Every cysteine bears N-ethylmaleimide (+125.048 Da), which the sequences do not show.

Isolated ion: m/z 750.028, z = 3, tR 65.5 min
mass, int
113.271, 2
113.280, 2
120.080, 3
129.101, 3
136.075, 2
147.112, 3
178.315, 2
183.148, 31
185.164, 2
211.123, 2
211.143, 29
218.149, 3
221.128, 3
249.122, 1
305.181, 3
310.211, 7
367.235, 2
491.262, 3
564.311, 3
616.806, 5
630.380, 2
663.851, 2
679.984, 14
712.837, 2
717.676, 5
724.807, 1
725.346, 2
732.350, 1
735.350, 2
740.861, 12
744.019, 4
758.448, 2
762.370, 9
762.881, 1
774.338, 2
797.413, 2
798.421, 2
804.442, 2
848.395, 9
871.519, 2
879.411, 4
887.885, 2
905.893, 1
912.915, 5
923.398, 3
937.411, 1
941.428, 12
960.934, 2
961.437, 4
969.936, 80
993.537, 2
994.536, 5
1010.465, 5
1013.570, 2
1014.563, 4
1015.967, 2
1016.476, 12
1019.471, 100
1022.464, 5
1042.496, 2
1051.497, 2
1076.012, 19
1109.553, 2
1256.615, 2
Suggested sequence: PLVGGEGDVHRDPNANEWSAK
Posterior probability: 0.99
Other contenders: nothing close
Mods: none | Formula: C96H146N30O33 | Theoretical neutral mass: 2247.0669 Da | Explained intensity: 81% | Bonds covered: 13 of 20 | Measured neutral mass: 2247.062 Da
Fragment matches:
m/z 147.112: y1
m/z 218.149: y2
m/z 305.181: y3
m/z 491.262: y4
m/z 1016.476: y9
m/z 712.837: y12^2
m/z 762.370: y13^2
m/z 848.395: y15^2
m/z 912.915: y16^2
m/z 941.428: y17^2
m/z 969.936: y18^2
m/z 1019.471: y19^2
m/z 679.984: y19^3
m/z 1076.012: y20^2
m/z 717.676: y20^3
m/z 211.143: b2
m/z 310.211: b3
m/z 367.235: b4
m/z 725.346: b8
m/z 616.806: b12^2
m/z 879.411: b17^2
m/z 1015.967: b19^2
m/z 1051.497: b20^2
m/z 129.101: y1-H2O
m/z 960.934: y18-H2O^2
m/z 1010.465: y19-H2O^2
m/z 183.148: a2
m/z 744.019: precursor-H2O^3
m/z 961.437: y18-H2O^2 M+1

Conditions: Species in the dataset: Yarrowia lipolytica and Rhodotorula toruloides. The sample: strain: IFO0880; material: cells; method: label-free data-dependent acquisition, Orbitrap Fusion Lumos. Proteolysis: trypsin. MS/MS fragmentation: HCD.